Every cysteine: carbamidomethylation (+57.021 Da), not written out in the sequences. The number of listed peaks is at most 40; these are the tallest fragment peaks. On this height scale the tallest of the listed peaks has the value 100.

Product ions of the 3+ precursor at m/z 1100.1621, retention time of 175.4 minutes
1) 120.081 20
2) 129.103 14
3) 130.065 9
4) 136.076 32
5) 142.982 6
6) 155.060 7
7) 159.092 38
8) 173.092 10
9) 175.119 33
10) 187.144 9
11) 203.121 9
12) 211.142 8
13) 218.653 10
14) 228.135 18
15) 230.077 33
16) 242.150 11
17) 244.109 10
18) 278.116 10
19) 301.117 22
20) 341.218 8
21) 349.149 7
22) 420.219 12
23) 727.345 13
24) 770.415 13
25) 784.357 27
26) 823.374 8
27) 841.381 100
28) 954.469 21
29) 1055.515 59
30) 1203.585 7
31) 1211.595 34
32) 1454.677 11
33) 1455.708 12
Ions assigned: 841.381 y9+, 1055.515 y11+, 159.092 immonium W, 1211.595 y13+, 230.077 b2+, 175.119 y1+, 136.076 immonium Y, 784.357 y8+, 301.117 b3+, 954.469 y10+, 120.081 immonium F, 228.135 int(NL), 727.345 y7+, 420.219 y4+, 1454.677 y15+, 278.116 int(YN), 173.092 int(TA), 244.109 int(GW), 823.374 y9-H2O+, 349.149 int(AYN)
Putative peptide: DNAEANGDGFGFSTAYNLGWGVTLGGGYSSSAR
Estimated confidence: 90%
Elemental formula: C143H204N40O51
Calculated mass: 3297.4599 Da
Precursor mass error: +1.4 ppm
Explained intensity: 81%
Cleavages seen: 11 of 32
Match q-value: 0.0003
Precursor neutral mass: 3297.464 Da

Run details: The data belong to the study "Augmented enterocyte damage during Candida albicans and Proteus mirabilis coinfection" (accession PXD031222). The study's record names Candida albicans and Proteus mirabilis HI4320. Sample details: strain: HI4320; medium: KBM cell culture medium; treatment: none (unconditioned medium); time: 5 h. Protein cleavage by trypsin. Instrument = Q Exactive HF.